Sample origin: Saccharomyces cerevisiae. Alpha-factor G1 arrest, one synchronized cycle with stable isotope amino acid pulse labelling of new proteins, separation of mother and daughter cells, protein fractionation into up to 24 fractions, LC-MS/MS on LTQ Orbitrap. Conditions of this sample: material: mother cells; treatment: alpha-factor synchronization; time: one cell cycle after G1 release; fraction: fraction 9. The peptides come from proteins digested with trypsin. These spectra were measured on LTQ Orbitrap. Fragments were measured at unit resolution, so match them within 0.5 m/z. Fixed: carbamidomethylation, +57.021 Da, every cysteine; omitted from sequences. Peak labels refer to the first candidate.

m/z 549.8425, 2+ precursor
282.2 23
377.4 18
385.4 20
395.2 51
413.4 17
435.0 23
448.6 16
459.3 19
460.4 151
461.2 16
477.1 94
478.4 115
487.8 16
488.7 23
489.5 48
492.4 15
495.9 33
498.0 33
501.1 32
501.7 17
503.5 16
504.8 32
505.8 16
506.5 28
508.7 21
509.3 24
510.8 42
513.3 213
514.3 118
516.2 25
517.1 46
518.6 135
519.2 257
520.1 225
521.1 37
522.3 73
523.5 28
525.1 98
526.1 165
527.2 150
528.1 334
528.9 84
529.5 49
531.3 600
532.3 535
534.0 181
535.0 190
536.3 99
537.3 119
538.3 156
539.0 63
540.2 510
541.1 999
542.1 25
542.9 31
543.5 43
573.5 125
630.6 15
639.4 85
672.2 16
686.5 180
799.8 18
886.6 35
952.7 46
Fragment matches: 460.4 y4 | 573.5 y5 +L | 686.5 y6 +L | 886.6 y8 +SL | 526.1 b5 | 639.4 b6 +L | 952.7 b9 +SLL | 282.2 b3-H2O | 395.2 b4-H2O | 541.1 precursor-H2O^2+
Top candidate: DPSLLLSLLK
P(correct): 0.99
Modifications: none
Molecular formula: C51H91N11O15
Monoisotopic mass: 1097.6696 Da
Share of listed intensity explained: 26%
Backbone bonds with an ion: 5 of 9
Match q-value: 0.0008
Source protein: tRNA (32-2'-O)-methyltransferase regulator TRM732 (TRM732, Q03496)
Protein positions: 284-293
Neutral mass: 1097.670 Da